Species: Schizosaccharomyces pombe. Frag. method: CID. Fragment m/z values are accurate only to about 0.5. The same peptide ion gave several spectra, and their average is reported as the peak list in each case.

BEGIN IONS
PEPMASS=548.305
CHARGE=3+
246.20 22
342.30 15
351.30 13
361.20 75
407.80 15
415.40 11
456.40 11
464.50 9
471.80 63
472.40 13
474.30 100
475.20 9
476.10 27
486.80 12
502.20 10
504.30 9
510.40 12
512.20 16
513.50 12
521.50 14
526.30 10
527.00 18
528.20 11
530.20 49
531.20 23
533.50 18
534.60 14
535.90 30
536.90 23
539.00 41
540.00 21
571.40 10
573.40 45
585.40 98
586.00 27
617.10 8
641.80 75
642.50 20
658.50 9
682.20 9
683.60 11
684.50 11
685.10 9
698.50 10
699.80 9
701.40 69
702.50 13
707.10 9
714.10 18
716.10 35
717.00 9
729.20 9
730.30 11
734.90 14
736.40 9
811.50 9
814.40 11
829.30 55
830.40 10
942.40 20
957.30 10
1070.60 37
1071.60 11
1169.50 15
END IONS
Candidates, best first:
1) VIDSSDVLIQVLDAR	confident
Mods: none; Elemental formula: C71H123N19O25; Explained intensity: 60%; Protein: Nucleolar GTP-binding protein 2 (nog2, O14236); Species: Schizosaccharomyces pombe; Stretches of unproven order: V1-I2, D6-V7
What each peak is: y2 at 246.20, y6++ at 351.30, y3 at 361.20, y7++ at 407.80, b8++ at 415.40, y8++ at 464.50, b9++ at 471.80, y4 at 474.30, y4 isotope at 475.20, b5 at 502.20, b10-H2O++ at 527.00, b10++ at 535.90, y10++ at 571.40, y5 at 573.40, b11++ at 585.40, b12++ at 641.80, y12++ at 658.50, y6 at 701.40, y6 isotope at 702.50, y13++ at 716.10, b14++ at 734.90, y7 at 814.40, b8 at 829.30, b8 isotope at 830.40, b10 at 1070.60, b10 isotope at 1071.60